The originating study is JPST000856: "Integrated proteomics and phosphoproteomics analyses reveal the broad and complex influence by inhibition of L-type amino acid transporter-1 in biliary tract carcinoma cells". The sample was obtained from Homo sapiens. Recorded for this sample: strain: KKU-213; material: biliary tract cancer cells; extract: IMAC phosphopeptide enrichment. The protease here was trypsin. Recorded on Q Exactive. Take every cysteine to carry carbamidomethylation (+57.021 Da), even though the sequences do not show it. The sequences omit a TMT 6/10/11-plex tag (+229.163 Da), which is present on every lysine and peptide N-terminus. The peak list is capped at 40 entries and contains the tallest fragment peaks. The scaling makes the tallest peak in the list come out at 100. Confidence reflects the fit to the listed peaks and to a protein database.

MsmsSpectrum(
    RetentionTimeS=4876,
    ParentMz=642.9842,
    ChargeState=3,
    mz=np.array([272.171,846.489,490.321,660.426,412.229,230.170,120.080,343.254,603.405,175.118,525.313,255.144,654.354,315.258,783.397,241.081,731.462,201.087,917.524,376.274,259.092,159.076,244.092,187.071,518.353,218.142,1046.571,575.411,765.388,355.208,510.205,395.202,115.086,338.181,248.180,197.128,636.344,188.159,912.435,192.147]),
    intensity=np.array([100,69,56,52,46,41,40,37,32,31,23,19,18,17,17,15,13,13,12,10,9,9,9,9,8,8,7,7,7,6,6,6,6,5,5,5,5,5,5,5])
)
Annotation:
175.118: y1
272.171: y2
510.205: y4
343.254: b1
490.321: b2
603.405: b3
660.426: b4
731.462: b5
846.489: b6
917.524: b7
1046.571: b8
255.144: y2-NH3
355.208: y3-H3PO4
412.229: y4-H3PO4
525.313: y5-H3PO4
654.354: y6-H3PO4
783.397: y7-H3PO4
912.435: y8-H3PO4
315.258: a1
575.411: a3
159.076: AD-CO internal
187.071: AD internal
201.087: AE internal
241.081: EE-H2O internal
244.092: GAD internal
259.092: EE internal
120.080: immonium F
230.170: tag ion
ID: IFLGADAEEEIGT[Phospho]PR 99%
PTMs: phosphorylation on T13
Formula: C79[13C]4H133N19[15N]O30P
Monoisotopic mass: 1925.9339 Da
Error: -1.6 ppm
Share of listed intensity explained: 91%
Bonds covered: 11 of 14
Species: Homo sapiens
Precursor neutral mass: 1925.931 Da